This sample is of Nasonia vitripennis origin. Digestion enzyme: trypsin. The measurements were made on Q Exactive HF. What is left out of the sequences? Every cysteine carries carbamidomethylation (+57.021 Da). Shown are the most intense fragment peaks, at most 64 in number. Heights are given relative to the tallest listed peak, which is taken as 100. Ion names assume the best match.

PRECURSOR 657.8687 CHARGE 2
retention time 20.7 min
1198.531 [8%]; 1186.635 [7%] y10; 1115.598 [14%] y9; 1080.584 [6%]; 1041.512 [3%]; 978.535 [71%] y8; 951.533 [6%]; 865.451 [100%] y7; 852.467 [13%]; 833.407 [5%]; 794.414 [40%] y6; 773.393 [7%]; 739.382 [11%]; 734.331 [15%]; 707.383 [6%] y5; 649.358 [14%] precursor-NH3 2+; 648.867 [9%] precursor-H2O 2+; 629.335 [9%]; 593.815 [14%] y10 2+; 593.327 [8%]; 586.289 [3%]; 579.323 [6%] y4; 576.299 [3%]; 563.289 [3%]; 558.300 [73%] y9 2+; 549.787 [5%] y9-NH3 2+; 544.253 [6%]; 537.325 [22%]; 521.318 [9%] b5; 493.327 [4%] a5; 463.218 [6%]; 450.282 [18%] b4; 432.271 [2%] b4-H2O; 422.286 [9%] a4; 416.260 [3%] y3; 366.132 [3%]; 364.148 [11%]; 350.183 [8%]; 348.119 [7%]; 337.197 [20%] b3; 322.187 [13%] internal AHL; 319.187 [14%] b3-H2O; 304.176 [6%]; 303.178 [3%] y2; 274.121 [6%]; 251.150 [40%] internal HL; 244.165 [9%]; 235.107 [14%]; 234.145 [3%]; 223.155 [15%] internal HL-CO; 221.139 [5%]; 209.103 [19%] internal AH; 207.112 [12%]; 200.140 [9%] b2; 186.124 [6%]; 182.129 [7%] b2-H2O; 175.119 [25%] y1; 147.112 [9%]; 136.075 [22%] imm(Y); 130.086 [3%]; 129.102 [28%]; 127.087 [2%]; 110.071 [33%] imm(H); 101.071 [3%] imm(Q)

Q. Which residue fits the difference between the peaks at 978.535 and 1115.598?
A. The distance between the peaks is 137.063, which fits the residue mass of histidine (H), 137.059.

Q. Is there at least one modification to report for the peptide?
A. No, none to report.

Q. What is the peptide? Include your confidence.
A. KAHLASQYLQR [0.99]
Apparently also in the isolation window: AYEVLSDPHKR, 2+, precursor 657.84. Ions: b2 235.11, b3 364.15, b4 463.22, y4 537.33, b5 576.30, y6 739.38, y7 852.47, y8 951.53, y9 1080.58